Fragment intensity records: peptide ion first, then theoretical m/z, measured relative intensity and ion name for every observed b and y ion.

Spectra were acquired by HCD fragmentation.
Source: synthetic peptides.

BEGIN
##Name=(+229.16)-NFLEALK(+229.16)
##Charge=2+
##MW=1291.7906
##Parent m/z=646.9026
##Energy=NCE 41
M/Z  height  label
344.2131  1.00  b1
376.2757  0.89  y1
489.3598  0.42  y2
491.2816  0.71  b2
560.3969  0.55  y3
604.3656  0.45  b3
689.4395  0.35  y4
733.4082  0.71  b4
802.5236  0.20  y5
804.4453  0.45  b5
917.5294  0.15  b6
949.5920  0.12  y6
END

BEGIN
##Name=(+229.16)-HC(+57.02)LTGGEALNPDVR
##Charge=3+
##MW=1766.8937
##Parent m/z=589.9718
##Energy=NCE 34
M/Z  height  label
175.1190  0.12  y1
243.6372  0.07  y4²⁺
264.1335  0.35  b2²⁺
274.1874  1.00  y2
300.6586  0.02  y5²⁺
320.6756  0.16  b3²⁺
357.2007  0.04  y6²⁺
367.2291  0.29  b1
371.1994  0.15  b4²⁺
389.2143  0.05  y3
399.7101  0.21  b5²⁺
428.2209  0.37  b6²⁺
486.2671  0.44  y4
492.7422  0.72  b7²⁺
514.2620  0.02  y10²⁺
527.2598  0.41  b2
528.2607  0.47  b8²⁺
584.8027  0.02  b9²⁺
600.3100  0.51  y5
640.3438  0.22  b3
713.3940  0.32  y6
741.3915  0.13  b4
784.4312  0.25  y7
798.4130  0.06  b5
855.4344  0.09  b6
913.4738  0.05  y8
970.4952  0.07  y9
984.4771  0.10  b7
1027.5167  0.19  y10
1055.5142  0.10  b8
1128.5643  0.07  y11
1168.5983  0.01  b9
END

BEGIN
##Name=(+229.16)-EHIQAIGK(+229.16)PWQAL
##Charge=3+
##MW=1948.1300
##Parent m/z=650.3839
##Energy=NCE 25
M/Z  height  label
203.1390  0.02  y2
305.1815  0.02  b3²⁺
331.1976  0.03  y3
369.2108  0.21  b4²⁺
404.7294  0.38  b5²⁺
461.2714  0.12  b6²⁺
486.2974  0.01  y6²⁺
489.7821  0.04  b7²⁺
496.2717  0.06  b2
514.8082  0.03  y7²⁺
517.2769  0.01  y4
571.3502  0.02  y8²⁺
606.8687  0.01  y9²⁺
609.3558  0.07  b3
614.3297  0.28  y5
668.4111  1.00  b8²⁺
670.8980  0.02  y10²⁺
716.9374  0.02  b9²⁺
737.4144  0.03  b4
808.4515  0.04  b5
809.9771  0.07  b10²⁺
874.0064  0.05  b11²⁺
921.5355  0.04  b6
971.5876  0.03  y6
1028.6090  0.22  y7
1141.6931  0.05  y8
1212.7302  0.06  y9
END

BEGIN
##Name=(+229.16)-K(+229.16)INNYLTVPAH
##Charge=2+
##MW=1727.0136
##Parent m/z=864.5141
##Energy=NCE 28
M/Z  height  label
156.0768  0.53  y1
227.1139  0.09  y2
324.1666  1.00  y3
423.2350  0.06  y4
524.2827  0.03  y5
546.3343  0.07  b5²⁺
587.4281  0.05  b1
602.8763  0.10  b6²⁺
653.4002  0.34  b7²⁺
700.5121  0.03  b2
702.9344  0.31  b8²⁺
786.9793  0.12  b10²⁺
928.5980  0.04  b4
1091.6614  0.04  b5
1204.7454  0.08  b6
1305.7931  0.17  b7
1404.8615  0.31  b8
END

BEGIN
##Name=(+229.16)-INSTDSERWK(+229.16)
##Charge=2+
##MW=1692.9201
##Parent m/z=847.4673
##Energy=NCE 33
M/Z  height  label
343.2543  0.40  b1
376.2757  0.39  y1
457.2972  0.17  b2
467.7690  0.29  y5²⁺
544.3292  0.09  b3
562.3550  0.23  y2
566.7935  0.15  b8²⁺
645.3769  0.06  b4
659.8331  0.08  b9²⁺
718.4562  0.25  y3
760.4039  1.00  b5
934.5308  0.84  y5
976.4785  0.18  b7
1049.5577  0.10  y6
1150.6053  0.09  y7
1351.6804  0.35  y9
END

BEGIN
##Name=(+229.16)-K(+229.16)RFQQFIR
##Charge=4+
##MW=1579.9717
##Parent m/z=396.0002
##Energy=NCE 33
M/Z  height  label
175.1190  1.00  y1
218.1394  0.03  y3²⁺
248.5146  0.15  b2³⁺
288.2030  0.56  y2
294.2177  0.18  b1²⁺
297.5374  0.03  b3³⁺
340.2236  0.08  b4³⁺
372.2682  0.04  b2²⁺
382.9098  0.55  b5³⁺
431.9326  0.43  b6³⁺
435.2714  0.65  y3
445.8025  0.47  b3²⁺
469.6273  0.27  b7³⁺
497.7827  0.02  y7²⁺
509.8317  0.18  b4²⁺
563.3300  0.21  y4
573.8610  0.15  b5²⁺
647.3953  0.09  b6²⁺
691.3886  0.04  y5
838.4570  0.05  y6
END